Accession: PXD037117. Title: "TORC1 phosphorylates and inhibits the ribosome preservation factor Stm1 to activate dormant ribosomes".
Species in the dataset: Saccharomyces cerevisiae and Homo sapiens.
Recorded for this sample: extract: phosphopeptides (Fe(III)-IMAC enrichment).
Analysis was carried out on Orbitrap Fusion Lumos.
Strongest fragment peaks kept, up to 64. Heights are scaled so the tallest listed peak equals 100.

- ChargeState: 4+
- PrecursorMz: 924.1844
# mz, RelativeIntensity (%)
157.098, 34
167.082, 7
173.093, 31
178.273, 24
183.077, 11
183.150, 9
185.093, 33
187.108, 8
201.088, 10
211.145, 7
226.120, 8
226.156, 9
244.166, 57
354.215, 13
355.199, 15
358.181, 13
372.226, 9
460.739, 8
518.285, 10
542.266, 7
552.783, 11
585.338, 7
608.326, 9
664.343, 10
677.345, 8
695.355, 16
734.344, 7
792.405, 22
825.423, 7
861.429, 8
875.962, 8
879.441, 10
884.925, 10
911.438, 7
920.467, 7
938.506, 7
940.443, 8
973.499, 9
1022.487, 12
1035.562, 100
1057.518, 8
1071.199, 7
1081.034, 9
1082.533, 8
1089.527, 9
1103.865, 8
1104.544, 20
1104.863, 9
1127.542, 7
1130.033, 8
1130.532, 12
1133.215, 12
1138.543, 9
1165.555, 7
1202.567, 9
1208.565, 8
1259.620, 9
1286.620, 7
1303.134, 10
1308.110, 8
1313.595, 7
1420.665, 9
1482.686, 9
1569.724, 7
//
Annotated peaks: none made
Matches: unidentified